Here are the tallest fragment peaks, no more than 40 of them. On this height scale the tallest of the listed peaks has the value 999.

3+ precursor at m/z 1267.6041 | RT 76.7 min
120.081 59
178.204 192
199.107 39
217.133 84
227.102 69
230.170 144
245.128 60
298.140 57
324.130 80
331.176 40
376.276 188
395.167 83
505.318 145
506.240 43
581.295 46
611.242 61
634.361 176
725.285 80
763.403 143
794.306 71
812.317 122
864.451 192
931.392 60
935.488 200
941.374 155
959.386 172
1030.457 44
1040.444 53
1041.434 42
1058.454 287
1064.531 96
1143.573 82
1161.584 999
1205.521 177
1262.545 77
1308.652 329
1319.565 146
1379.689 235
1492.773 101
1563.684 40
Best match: ADHASENSFVFGGPFLTDESSLLAFPEATEEEK(tmt), 99%
Mods: a TMT 6/10/11-plex tag on K33; Formula: C167[13C]4H251N38[15N]O59; Error: -1.0 ppm; Matched intensity: 95%; Source protein: Carboxylesterase 3B (Ces3b, Q8VCU1); Location: 458-490; Measured neutral mass: 3799.790 Da
Fragment annotation: 120.08 (immonium F), 199.11 (internal-PE-CO), 217.13 (internal-PF-CO), 227.10 (internal-PE), 230.17 (whole tag), 245.13 (internal-PF), 298.14 (internal-PEA), 324.13 (b3), 376.28 (y1), 395.17 (b4), 505.32 (y2), 581.30 (y8 2+), 611.24 (b6), 634.36 (y3), 725.29 (b7), 763.40 (y4), 794.31 (b8-H2O), 812.32 (b8), 864.45 (y5), 931.39 (a9), 935.49 (y6), 941.37 (b9-H2O), 959.39 (b9), 1030.46 (a10), 1040.44 (b10-H2O), 1041.43 (b10-NH3), 1058.45 (b10), 1064.53 (y7), 1143.57 (y8-H2O), 1161.58 (y8), 1205.52 (b11), 1262.55 (b12), 1308.65 (y9), 1319.57 (b13), 1379.69 (y10), 1492.77 (y11), 1563.68 (b15)

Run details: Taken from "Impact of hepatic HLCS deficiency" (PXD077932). Sample origin: Mus musculus. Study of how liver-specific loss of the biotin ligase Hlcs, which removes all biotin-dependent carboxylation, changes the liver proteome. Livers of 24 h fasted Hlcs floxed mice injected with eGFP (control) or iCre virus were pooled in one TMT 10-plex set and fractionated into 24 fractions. The sample: run type: fraction series; material: liver; genotype: Hlcs floxed; time: 24 h fasted; tmt mix: eGFP-injected control and iCre-injected Hlcs liver knockout; fraction: 15. Proteins were cut into peptides with trypsin. How were the spectra acquired? On Orbitrap Fusion Lumos, using HCD.